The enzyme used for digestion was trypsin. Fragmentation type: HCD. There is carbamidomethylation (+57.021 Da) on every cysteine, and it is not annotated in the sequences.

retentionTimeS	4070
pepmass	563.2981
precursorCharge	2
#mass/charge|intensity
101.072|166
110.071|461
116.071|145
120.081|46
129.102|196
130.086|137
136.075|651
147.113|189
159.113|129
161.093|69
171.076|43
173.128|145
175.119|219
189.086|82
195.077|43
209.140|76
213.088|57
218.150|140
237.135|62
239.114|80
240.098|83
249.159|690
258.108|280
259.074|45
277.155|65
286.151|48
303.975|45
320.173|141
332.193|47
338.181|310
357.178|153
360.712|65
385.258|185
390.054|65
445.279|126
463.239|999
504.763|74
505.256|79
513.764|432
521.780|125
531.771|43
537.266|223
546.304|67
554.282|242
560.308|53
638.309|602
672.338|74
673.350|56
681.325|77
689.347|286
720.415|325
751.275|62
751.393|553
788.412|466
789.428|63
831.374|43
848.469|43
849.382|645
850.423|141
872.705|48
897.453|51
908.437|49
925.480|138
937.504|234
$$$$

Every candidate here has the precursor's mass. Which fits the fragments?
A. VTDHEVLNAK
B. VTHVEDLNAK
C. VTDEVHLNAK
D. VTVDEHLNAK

Answer: B

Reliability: confident
Labelled peaks:
147.113	y1
218.150	y2
332.193	y3
445.279	y4
560.308	y5
689.347	y6
788.412	y7
925.480	y8
463.239	y8 2+
513.764	y9 2+
338.181	b3
681.325	b6
908.437	b8
129.102	y1-H2O
130.086	y1-NH3
504.763	y9-H2O 2+
505.256	y9-NH3 2+
320.173	b3-H2O
173.128	a2
110.071	imm H